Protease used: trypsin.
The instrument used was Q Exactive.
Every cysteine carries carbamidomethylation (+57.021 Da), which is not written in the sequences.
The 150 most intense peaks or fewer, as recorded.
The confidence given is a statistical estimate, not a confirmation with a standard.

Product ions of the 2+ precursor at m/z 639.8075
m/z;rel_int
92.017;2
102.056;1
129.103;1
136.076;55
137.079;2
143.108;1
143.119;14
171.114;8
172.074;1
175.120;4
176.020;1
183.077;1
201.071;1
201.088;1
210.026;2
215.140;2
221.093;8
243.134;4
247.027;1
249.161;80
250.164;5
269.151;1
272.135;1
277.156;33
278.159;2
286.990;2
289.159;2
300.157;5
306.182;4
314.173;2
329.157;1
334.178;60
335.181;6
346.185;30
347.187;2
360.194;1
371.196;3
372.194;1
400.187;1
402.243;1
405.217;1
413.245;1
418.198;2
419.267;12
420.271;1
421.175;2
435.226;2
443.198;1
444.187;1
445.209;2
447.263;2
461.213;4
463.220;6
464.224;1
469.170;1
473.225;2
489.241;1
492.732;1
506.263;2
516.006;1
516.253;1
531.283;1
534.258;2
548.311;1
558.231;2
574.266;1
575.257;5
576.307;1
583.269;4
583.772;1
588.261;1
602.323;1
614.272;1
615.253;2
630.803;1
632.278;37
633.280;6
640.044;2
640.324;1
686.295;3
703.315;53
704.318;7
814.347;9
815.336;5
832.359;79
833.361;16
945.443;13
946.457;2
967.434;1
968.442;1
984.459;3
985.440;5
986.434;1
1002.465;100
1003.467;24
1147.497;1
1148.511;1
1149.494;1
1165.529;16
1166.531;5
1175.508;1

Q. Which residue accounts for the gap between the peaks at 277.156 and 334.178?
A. The distance between the peaks is 57.022, which fits the residue mass of glycine (G), 57.021.

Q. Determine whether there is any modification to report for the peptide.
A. No, none.

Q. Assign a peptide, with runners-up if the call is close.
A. IYGIEAGNDGNR
Match confidence: 99%
Other possibilities: none found

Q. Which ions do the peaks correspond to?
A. 175.12 = y(1), 346.19 = y(3), 461.21 = y(4), 575.26 = y(5), 632.28 = y(6), 703.32 = y(7), 832.36 = y(8), 945.44 = y(9), 473.23 = y(9)++, 1002.47 = y(10), 1165.53 = y(11), 583.27 = y(11)++, 277.16 = b(2), 334.18 = b(3), 447.26 = b(4), 576.31 = b(5), 272.14 = y(2)-NH3, 329.16 = y(3)-NH3, 443.20 = y(4)-H2O, 444.19 = y(4)-NH3, 558.23 = y(5)-NH3, 614.27 = y(6)-H2O, 615.25 = y(6)-NH3, 686.30 = y(7)-NH3, 814.35 = y(8)-H2O, 815.34 = y(8)-NH3, 984.46 = y(10)-H2O, 985.44 = y(10)-NH3, 492.73 = y(10)-H2O++, 1148.51 = y(11)-NH3, 574.27 = y(11)-H2O++, 249.16 = a(2), 306.18 = a(3), 419.27 = a(4), 548.31 = a(5), 630.80 = precursor-H2O++, 143.12 = internal GI-CO, 171.11 = internal GI, 172.07 = internal GN, 183.08 = internal EA-H2O, 201.09 = internal EA, 215.14 = internal IE-CO, 221.09 = internal YG, 243.13 = internal IE, 300.16 = internal GIE, 314.17 = internal IEA, 371.20 = internal GIEA, 463.22 = internal YGIE, 102.06 = imm E, 136.08 = imm Y, 137.08 = imm Y isotope, 250.16 = a(2) isotope, 278.16 = b(2) isotope, 335.18 = b(3) isotope, 347.19 = y(3) isotope, 420.27 = a(4) isotope, 464.22 = internal YGIE isotope, 583.77 = y(11)++ isotope, 633.28 = y(6) isotope, 704.32 = y(7) isotope, 833.36 = y(8) isotope, 1003.47 = y(10) isotope, 1166.53 = y(11) isotope

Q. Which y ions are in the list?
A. y1, y3, y4, y5, y6, y7, y8, y9, y10 and y11.

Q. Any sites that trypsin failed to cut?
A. It has none.

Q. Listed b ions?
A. b2, b3, b4 and b5.

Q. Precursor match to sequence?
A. Calc. m/z 639.8073, error +0.3 ppm.